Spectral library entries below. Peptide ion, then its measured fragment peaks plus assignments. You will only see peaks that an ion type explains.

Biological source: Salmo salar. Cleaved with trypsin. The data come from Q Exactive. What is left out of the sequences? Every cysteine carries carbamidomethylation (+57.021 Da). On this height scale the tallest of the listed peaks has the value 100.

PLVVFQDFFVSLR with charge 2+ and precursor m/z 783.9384
175.119   21 [y1]
183.149   64 [a2]
211.144   100 [b2]
244.092   17 [int(QD)]
310.212   69 [b3]
381.285   9 [a4]
409.280   12 [b4]
621.364   9 [y5]
768.443   40 [y6]
883.468   30 [y7]
994.498   10 [y8-NH3]
1011.529   28 [y8]
1158.594   72 [y9]
1257.663   50 [y10]
1356.735   30 [y11]
1469.820   7 [y12]
Reliability: 0.99

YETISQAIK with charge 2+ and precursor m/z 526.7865
265.118   100 [a2]
287.135   33 [int(SQA)]
293.113   37 [b2]
331.234   19 [y3]
376.150   10 [b3-H2O]
400.218   19 [int(ISQA)]
459.292   6 [y4]
546.325   50 [y5]
659.410   21 [y6]
760.455   69 [y7]
871.486   12 [y8-H2O]
889.499   15 [y8]
Reliability: 0.99

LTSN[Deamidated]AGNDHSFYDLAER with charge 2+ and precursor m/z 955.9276
175.119   37 [y1]
187.144   13 [a2]
197.128   15 [b2-H2O]
215.139   13 [b2]
225.097   18 [int(HS)]
284.160   9 [b3-H2O]
304.161   10 [y2]
358.173   4 [y3-NH3]
375.198   18 [y3]
488.282   100 [y4]
560.266   10 [y9-H2O++]
569.267   11 [y9++]
603.308   31 [y5]
738.824   15 [y13-H2O++]
739.329   27 [y13-H2O++ 13C]
747.832   77 [y13++]
766.372   39 [y6]
805.345   32 [y14++]
848.854   22 [y15++]
890.875   6 [y16-NH3++]
899.381   13 [y16++]
913.441   48 [y7]
947.415   17 [p-NH3++]
998.417   5 [b10]
1000.470   99 [y8]
1119.519   5 [y9-H2O]
1137.530   64 [y9]
1366.601   4 [y11]
1423.612   33 [y12]
1494.656   13 [y13]
1696.706   9 [y15]
Reliability: 0.99

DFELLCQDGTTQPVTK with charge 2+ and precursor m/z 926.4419
235.107   70 [a2]
248.160   33 [y2]
263.102   67 [b2]
289.096   13 [int(CQ)]
392.143   94 [b3]
444.281   100 [y4]
487.215   8 [b4-H2O]
505.226   34 [b4]
555.316   7 [y5-NH3]
831.449   30 [y8]
946.482   12 [y9]
1057.512   12 [y10-NH3]
1074.543   13 [y10]
1216.550   10 [y11-H2O]
1234.585   27 [y11]
1347.644   10 [y12]
1348.650   12 [y12 13C]
Reliability: 0.99